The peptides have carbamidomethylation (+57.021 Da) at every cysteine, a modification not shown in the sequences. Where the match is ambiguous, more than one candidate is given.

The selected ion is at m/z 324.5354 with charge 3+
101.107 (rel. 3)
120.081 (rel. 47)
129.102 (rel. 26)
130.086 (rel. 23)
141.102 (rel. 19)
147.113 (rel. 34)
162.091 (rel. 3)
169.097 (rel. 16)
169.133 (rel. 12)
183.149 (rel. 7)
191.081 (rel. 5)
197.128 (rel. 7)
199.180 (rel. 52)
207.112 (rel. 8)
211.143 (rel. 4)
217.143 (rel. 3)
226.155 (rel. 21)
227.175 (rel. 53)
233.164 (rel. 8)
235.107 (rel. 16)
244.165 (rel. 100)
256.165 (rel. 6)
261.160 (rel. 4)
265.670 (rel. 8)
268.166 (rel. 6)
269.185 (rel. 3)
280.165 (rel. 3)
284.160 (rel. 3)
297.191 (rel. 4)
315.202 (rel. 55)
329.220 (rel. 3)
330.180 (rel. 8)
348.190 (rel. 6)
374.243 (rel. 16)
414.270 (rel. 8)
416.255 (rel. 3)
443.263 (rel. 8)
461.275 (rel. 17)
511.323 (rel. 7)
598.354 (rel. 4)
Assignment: IIFSPVAPK
Reliability: very strong, 99%
Mods: none; Chemical formula: C48H78N10O11; Theoretical neutral mass: 970.5852 Da; Precursor error: -0.8 ppm; Share of listed intensity explained: 93%; Backbone bonds with an ion: 7 of 8; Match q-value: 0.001; Order taken from the database: none
Ions assigned: immonium K = 101.107, immonium F = 120.081, y1-H2O = 129.102, y1-NH3 = 130.086, AP-CO internal = 141.102, y1 = 147.113, AP internal = 169.097, PV-CO internal = 169.133, PV internal = 197.128, a2 = 199.180, FS-CO internal = 207.112, y2-H2O = 226.155, b2 = 227.175, IF-CO internal = 233.164, FS internal = 235.107, y2 = 244.165, y5^2 = 256.165, IF internal = 261.160, PVA internal = 268.166, SPV internal = 284.160, y3-H2O = 297.191, y3 = 315.202, IFS-H2O internal = 330.180, IFS internal = 348.190, b3 = 374.243, y4 = 414.270, b4-H2O = 443.263, b4 = 461.275, y5 = 511.323, y6 = 598.354

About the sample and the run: Protein cleavage by trypsin. Instrument | Q Exactive.